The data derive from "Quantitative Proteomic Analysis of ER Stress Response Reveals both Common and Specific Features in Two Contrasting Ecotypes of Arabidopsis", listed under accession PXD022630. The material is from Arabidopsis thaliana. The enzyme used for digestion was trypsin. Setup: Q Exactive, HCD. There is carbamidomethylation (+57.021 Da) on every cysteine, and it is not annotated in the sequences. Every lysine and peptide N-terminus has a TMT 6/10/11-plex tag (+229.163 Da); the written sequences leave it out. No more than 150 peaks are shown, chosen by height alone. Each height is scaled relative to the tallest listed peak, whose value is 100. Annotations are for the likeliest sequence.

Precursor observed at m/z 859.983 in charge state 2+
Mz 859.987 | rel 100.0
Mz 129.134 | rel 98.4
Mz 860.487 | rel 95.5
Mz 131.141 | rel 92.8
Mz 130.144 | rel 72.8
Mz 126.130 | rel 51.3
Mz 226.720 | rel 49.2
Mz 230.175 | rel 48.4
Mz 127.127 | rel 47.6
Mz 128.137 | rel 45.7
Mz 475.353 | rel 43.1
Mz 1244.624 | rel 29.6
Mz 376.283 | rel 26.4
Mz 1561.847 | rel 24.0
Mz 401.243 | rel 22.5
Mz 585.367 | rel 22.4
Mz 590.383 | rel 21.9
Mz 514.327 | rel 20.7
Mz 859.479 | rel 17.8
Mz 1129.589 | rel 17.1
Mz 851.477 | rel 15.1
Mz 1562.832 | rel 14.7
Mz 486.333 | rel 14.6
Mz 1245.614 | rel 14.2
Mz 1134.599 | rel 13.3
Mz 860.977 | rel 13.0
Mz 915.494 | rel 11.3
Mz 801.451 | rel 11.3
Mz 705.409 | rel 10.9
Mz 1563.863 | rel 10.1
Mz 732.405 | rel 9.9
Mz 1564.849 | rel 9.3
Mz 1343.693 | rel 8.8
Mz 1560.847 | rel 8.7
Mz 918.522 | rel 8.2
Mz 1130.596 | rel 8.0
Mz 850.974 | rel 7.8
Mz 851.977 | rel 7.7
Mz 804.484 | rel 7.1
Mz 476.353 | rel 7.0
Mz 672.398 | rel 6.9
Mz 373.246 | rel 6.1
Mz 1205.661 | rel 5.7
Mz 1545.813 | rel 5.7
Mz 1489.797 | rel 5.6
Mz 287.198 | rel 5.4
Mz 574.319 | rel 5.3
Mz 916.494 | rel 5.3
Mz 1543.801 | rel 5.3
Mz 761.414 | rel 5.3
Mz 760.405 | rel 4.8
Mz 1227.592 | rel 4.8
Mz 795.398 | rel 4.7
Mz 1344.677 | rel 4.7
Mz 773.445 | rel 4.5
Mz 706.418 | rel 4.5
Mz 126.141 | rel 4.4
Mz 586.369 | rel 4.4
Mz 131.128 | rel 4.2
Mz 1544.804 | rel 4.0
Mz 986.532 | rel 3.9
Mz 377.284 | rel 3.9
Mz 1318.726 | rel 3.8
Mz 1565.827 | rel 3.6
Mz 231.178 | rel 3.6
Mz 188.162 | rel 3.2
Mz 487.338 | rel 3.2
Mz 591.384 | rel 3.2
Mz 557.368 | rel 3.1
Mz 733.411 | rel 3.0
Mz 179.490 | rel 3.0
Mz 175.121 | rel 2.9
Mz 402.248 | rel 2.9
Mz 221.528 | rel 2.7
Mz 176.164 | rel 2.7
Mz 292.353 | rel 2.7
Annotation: y1 376.283, y2 475.353, y3 590.383, y4 705.409, y5 804.484, y6 918.522, y8 1134.599, y9 1205.661, y10 1318.726, b1 287.198, b2 401.243, b3 514.327, b4 585.367, b5 672.398, b6 801.451, b7 915.494, b9 1129.589, b10 1244.624, b11 1343.693, b10-NH3 1227.592, a2 373.246, a3 486.333, a4 557.368, a6 773.445, precursor-H2O^2 850.974, precursor-NH3^2 851.477, precursor^2 859.987, tag ion 230.175, tag reporter 126.130, tag reporter 127.127, tag reporter 128.137, tag reporter 129.134, tag reporter 130.144, tag reporter 131.141, tag ion+i 231.178, y1+i 377.284, b2+i 402.248, y2+i 476.353, a3+i 487.338, b4+i 586.369, y3+i 591.384, y4+i 706.418, precursor-NH3^2+i 851.977, precursor^2+i 860.487, precursor^2+2i 860.977, b7+i 916.494, b9+i 1130.596, b10+i 1245.614, b11+i 1344.677
Rank 1: GNLASENVDDVK, probability 0.99
Modifications: only the fixed ones
Elemental formula: C67[13C]8H125N17[15N]2O26
Intensity explained: 83%
Backbone bonds with an ion: 11 of 11
Measured neutral mass: 1717.951 Da